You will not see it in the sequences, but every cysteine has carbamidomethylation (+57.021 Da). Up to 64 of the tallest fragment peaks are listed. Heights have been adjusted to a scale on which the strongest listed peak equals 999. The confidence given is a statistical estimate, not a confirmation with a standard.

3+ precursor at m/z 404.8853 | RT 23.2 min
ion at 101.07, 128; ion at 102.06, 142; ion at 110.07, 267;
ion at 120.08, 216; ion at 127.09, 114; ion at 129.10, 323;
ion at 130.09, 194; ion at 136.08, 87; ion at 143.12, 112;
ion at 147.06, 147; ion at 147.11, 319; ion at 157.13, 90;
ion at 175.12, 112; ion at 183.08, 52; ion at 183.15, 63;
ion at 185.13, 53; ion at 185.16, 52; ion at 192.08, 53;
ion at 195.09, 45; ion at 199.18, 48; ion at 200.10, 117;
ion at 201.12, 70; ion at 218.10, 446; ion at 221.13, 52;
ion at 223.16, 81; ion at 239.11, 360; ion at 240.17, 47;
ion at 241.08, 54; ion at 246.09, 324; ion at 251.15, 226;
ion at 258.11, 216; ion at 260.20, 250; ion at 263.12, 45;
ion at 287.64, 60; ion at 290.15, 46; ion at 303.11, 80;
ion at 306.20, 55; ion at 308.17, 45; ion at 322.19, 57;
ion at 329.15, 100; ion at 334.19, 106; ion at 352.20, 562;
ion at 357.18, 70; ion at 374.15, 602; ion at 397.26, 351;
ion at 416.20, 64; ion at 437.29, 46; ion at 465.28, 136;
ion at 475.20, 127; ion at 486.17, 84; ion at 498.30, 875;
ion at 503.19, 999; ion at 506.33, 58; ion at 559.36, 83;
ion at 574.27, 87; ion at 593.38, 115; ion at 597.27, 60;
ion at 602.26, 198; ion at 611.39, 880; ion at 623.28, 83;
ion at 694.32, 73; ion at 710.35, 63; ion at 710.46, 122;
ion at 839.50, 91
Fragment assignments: 101.07 immonium Q, 102.06 immonium E, 110.07 immonium H, 129.10 y1-H2O+, 130.09 y1-NH3+, 147.06 a1+, 147.11 y1+, 200.10 int(AQ), 218.10 a2+, 223.16 int(HL-CO), 239.11 int(TH), 246.09 b2+, 251.15 int(HL), 258.11 int(QE), 260.20 y2+, 306.20 y5++, 329.15 int(AQE), 334.19 int(LTH-H2O), 352.20 int(LTH), 357.18 int(QEV), 374.15 b3+, 397.26 y3+, 465.28 int(LTHL), 475.20 a4+, 486.17 b4-NH3+, 498.30 y4+, 503.19 b4+, 574.27 a5+, 593.38 y5-H2O+, 602.26 b5+, 611.39 y5+, 710.46 y6+, 839.50 y7+
Peptide matches: {"(+43.01)-MAQEVLTHLK": "high, 99%"}
Error: +0.7 ppm
Protein match: Exportin-1 (XPO1, O14980)
Precursor neutral mass: 1211.634 Da
Order not fixed by the main ion series: M1-A2

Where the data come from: Sample: Homo sapiens. Sample details: clinical group: histologically normal; time: adult; material: CD4+ T cells; extract: SDS-PAGE gel protein fractionation; method: gel fractionation, LTQ Orbitrap Velos; fraction: 34. Protease for the digest: trypsin. Peptide fragmentation: HCD.